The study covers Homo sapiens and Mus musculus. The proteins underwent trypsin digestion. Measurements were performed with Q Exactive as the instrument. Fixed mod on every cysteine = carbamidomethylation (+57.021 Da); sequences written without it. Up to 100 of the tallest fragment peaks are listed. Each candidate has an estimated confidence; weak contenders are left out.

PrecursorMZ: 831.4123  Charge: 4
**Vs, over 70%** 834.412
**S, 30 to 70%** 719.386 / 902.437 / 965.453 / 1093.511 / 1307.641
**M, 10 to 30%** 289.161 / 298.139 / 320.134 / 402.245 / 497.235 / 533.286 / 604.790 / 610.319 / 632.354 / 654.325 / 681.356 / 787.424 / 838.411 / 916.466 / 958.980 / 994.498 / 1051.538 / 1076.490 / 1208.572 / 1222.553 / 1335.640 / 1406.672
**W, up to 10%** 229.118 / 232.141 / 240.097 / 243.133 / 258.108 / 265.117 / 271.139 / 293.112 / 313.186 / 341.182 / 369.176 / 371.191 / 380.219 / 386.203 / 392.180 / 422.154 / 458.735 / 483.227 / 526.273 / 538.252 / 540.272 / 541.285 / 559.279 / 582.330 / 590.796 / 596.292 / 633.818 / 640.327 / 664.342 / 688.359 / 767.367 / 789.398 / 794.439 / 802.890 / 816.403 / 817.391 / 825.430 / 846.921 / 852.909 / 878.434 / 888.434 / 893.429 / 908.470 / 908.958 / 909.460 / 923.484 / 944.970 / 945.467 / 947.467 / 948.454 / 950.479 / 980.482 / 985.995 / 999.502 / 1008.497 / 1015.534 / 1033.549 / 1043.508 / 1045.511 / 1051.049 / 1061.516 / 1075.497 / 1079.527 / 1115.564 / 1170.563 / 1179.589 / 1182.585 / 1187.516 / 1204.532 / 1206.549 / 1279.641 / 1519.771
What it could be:
- HKGFAFVEYEVPEAAQLALEQMN(+0.98)SVMLGGR: 0.99
Theoretical neutral mass: 3321.6162 Da; Error: +1.2 ppm; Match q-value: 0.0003; Neutral mass: 3321.620 Da; Order taken from the database: H1-A5, P12-E13, G29-R30
Fragment assignments:
VE internal: 229.12
y2: 232.14
EQ-H2O internal: 240.10
LE internal: 243.13
EQ internal: 258.11
EY-CO internal: 265.12
AAQ internal: 271.14
y3: 289.16
EY internal: 293.11
PEA internal: 298.14
AQL internal: 313.19
PEAA internal: 369.18
LEQ internal: 371.19
VEY internal: 392.18
y4: 402.25
EYE internal: 422.15
b8 2+: 458.74
y9 2+: 483.23
PEAAQ internal: 497.24
y5: 533.29
y10-H2O 2+: 538.25
b9 2+: 540.27
b5: 541.29
b15 3+: 559.28
b10 2+: 604.79
PEAAQL internal: 610.32
y6: 632.35
b11 2+: 654.33
b6: 688.36
y7: 719.39
b13 2+: 767.37
b7: 787.42
b14 2+: 802.89
y8-H2O: 816.40
y8-NH3: 817.39
y8: 834.41
b15 2+: 838.41
b16-H2O 2+: 893.43
b16 2+: 902.44
b8: 916.47
b17 2+: 958.98
y9: 965.45
b18 2+: 994.50
y19 2+: 1008.50
b19 2+: 1051.05
a9: 1051.54
b9-H2O: 1061.52
y10-H2O: 1075.50
y10-NH3: 1076.49
b9: 1079.53
y10: 1093.51
b20 2+: 1115.56
b21 2+: 1179.59
y11-H2O: 1204.53
b10: 1208.57
y11: 1222.55
a11: 1279.64
b11: 1307.64
y12: 1335.64
y13: 1406.67
y14: 1519.77